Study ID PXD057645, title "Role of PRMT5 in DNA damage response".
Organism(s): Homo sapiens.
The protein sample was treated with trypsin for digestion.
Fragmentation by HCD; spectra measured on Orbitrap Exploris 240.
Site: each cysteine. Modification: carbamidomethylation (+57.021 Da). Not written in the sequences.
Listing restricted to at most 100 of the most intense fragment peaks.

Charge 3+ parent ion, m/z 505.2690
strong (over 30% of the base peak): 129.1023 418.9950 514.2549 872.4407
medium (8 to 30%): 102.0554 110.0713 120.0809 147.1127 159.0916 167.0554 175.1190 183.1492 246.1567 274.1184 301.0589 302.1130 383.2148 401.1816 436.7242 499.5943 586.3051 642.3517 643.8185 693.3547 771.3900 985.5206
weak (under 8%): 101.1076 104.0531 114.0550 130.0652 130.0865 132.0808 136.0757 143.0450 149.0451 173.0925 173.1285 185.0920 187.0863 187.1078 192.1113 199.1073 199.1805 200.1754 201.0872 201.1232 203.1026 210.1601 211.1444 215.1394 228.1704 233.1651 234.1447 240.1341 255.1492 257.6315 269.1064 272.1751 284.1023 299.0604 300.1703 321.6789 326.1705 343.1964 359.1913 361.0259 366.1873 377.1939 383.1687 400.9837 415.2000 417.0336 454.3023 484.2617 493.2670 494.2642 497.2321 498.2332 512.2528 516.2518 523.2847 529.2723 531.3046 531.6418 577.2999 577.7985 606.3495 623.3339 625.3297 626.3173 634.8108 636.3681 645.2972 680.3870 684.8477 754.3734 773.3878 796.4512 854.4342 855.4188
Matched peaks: y1+ +R 175.1190, y2+ +A 246.1567, y3+ +H 383.2148, y3++ 192.1113, y4+ +M 514.2549, y4++ 257.6315, y6+ +EK 771.3900, y8+ +LT 985.5206, y8++ 493.2670, y9++ +W 586.3051, y10++ +D 643.8185, y11++ +V 693.3547, b2+ +KV 228.1704, b3+ +D 343.1964, b4+ +W 529.2723, b5+ +L 642.3517, b5++ 321.6789, b7+ +TE 872.4407, b7++ 436.7242, y3-NH3+ 366.1873, y4-NH3+ 497.2321, y6-NH3+ 754.3734, y6-H2O++ 377.1939, y8-H2O++ 484.2617, y9-H2O++ 577.2999, y9-NH3++ 577.7985, y10-H2O++ 634.8108, y11-NH3++ 684.8477, b2-H2O+ 210.1601, b2-NH3+ 211.1444, b3-NH3+ 326.1705, b4-NH3+ 512.2528, b5-NH3+ 625.3297, b7-H2O+ 854.4342, b7-NH3+ 855.4188, b10-NH3++ 626.3173, a1+ 101.1076, a2+ 200.1754, prec-NH3+++ 499.5943, LT internal 215.1394, MH internal 269.1064, WL-CO internal 272.1751, DW-CO internal 274.1184, WL internal 300.1703, DW internal 302.1130, TEK internal 359.1913, VDW internal 401.1816, DWL internal 415.2000, immonium E 102.0554, immonium M 104.0531, immonium H 110.0713, immonium W 159.0916
Candidates:
- KVDWLTEKMHAR, probability 0.99
Modified residues: none; Formula: C67H108N20O18S; Calculated mass: 1512.7871 Da; Matched intensity: 57%; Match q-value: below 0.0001; Precursor neutral mass: 1512.785 Da